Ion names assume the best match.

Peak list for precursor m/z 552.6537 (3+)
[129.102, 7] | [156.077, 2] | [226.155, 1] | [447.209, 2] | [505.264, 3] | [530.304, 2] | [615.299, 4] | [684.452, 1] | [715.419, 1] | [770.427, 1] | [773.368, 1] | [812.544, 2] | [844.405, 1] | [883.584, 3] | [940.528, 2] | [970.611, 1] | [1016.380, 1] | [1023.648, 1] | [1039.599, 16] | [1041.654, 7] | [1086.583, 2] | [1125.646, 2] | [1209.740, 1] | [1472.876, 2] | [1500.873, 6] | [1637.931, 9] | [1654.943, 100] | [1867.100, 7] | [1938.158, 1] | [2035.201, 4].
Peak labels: 156.077 -> y1 +H | 447.209 -> y4 +PGH | 615.299 -> y6 +PA | 773.368 -> y8 +SA | 844.405 -> y9 +A | 684.452 -> b6 | 812.544 -> b7 +K | 883.584 -> b8 +A | 970.611 -> b9 +S | 1041.654 -> b10 +A | 1209.740 -> b12 +PA | 1500.873 -> b15 +PGH | 1023.648 -> b10-H2O | 1472.876 -> a15
Peptide call: KRSKALKASAPAPGHH [90%]
Theoretical neutral mass: 1654.9380 Da
Error: +0.8 ppm
Matched intensity: 17%
Cleavages seen: 7 of 15
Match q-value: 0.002
Protein's organism: Homo sapiens

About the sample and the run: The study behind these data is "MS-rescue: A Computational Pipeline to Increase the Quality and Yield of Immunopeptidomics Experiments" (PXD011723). The sample material stems from Homo sapiens. Sample details: strain: Jurkat; material: cells; health: T-cell acute lymphoblastic leukemia; treatment: lysis with sodium deoxycholate; dose: 0.25% (w/v); extract: HLA class I immunoprecipitation (W6/32); fraction: pooled even fractions. The workflow contained no protease digestion step. Mass spectrometer used: Orbitrap Fusion Lumos.